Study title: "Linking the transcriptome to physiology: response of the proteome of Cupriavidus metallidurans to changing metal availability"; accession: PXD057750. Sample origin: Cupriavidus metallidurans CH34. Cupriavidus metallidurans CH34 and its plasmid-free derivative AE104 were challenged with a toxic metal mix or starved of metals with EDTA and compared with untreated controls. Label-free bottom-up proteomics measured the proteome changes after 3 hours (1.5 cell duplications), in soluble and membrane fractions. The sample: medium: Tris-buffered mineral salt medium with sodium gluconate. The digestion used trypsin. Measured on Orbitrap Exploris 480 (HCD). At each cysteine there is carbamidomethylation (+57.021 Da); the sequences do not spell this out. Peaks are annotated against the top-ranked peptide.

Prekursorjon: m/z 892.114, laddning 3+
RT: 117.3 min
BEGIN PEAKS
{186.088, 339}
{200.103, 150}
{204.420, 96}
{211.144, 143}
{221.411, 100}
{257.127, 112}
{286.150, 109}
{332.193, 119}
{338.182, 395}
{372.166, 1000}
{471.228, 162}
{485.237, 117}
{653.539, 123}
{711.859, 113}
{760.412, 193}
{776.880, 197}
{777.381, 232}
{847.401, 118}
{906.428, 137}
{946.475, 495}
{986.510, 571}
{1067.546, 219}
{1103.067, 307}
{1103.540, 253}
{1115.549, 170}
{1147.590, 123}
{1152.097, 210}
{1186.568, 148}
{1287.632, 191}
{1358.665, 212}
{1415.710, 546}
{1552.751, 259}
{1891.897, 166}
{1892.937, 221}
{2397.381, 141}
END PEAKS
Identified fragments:
760.412: y7
986.510: y9
1115.549: y10
1186.568: y11
1287.632: y12
1358.665: y13
1415.710: y14
1552.751: y15
776.880: y15^2+
1891.897: y18
946.475: y18^2+
1152.097: y23^2+
186.088: b2
372.166: b3
471.228: b4
485.237: y9-17^2+
200.103: internal-AAG
211.144: internal-LP
777.381: y15^2+ isotope
Sequences that fit:
1. NAWVAAGLPLEHGATAEPEIGGNLMR - 90%
PTMs: none
Monoisotopic mass: 2673.3333 Da
Intensity explained: 67%
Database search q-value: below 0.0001
Measured neutral mass: 2673.320 Da